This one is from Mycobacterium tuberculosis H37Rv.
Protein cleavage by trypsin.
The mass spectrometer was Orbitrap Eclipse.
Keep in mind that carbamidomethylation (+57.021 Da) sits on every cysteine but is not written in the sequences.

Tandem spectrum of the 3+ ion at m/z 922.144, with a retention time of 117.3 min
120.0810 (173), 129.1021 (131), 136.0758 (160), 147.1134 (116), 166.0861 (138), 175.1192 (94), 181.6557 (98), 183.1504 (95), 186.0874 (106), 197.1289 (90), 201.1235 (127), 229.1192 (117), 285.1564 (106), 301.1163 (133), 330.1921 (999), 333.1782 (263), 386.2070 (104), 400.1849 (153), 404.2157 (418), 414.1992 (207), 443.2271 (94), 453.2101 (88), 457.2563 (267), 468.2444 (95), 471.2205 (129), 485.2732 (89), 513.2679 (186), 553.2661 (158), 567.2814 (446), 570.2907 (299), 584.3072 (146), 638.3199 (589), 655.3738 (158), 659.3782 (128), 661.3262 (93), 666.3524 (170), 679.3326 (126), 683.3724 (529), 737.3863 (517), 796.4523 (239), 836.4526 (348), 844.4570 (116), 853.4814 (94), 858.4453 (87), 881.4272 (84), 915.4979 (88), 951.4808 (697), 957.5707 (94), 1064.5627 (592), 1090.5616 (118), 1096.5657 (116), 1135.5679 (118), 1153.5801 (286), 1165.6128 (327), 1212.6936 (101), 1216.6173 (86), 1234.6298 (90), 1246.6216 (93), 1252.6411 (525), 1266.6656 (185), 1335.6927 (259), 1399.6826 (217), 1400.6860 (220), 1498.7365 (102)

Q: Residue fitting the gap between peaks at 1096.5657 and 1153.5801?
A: Gap of 57.0144 observed, consistent with residue mass 57.0215 for glycine (G).

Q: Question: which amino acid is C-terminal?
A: K, that is, lysine.

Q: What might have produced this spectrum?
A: LDGQVGIIGN(deam)GAGLVM(ox)STLDVVAYAGEK
P(correct): 95%

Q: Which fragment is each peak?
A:
* 951.4808 = y9
* 1064.5627 = y10
* 638.3199 = y6
* 683.3724 = b7
* 1252.6411 = y12
* 737.3863 = y7
* 567.2814 = y5
* 404.2157 = y4
* 836.4526 = y8
* 1165.6128 = y11
* 570.2907 = b6
* 1153.5801 = b13
* 333.1782 = y3
* 796.4523 = b8
* 1400.6860 = y13 M+1
* 1399.6826 = y13
* 414.1992 = b4
* 513.2679 = b5
* 1266.6656 = b14
* 666.3524 = b7-NH3
* 136.0758 = immonium Y
* 553.2661 = b6-NH3
* 400.1849 = internal DGQV
* 301.1163 = internal DGQ
* 129.1021 = y1-H2O
* 201.1235 = a2
* 1135.5679 = b13-H2O
* 229.1192 = b2
* 147.1134 = y1
* 1096.5657 = b12
* 186.0874 = internal GQ
* 285.1564 = internal GQV
* 386.2070 = y4-H2O
* 1498.7365 = y14
* 853.4814 = b9
* 1234.6298 = y12-H2O
* 485.2732 = a5

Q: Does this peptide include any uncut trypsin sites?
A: There are none.

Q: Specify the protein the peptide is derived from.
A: Succinate--CoA ligase [ADP-forming] subunit beta (sucC, P9WGC5), residues 247 to 274.